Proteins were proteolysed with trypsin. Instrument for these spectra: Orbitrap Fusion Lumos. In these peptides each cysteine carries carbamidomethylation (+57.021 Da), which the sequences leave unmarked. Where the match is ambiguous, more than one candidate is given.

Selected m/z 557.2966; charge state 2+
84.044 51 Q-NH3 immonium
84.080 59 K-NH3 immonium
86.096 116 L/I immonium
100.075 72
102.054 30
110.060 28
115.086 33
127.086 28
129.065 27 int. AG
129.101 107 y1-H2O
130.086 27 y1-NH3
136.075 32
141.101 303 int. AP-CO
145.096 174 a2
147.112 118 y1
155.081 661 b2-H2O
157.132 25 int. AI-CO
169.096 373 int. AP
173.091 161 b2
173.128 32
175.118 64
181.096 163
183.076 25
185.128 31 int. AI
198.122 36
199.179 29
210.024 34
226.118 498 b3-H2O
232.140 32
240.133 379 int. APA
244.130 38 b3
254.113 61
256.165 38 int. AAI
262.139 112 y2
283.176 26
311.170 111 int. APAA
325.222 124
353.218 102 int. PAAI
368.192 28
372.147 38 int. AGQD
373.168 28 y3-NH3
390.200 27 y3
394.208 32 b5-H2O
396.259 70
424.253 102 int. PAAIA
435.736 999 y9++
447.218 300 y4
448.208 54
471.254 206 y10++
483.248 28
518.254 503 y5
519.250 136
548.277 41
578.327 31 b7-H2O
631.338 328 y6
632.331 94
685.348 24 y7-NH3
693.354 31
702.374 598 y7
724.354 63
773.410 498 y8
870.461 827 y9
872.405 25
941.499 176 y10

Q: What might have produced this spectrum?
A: ATAPAAIAGQDK
Confidence in the match: 99%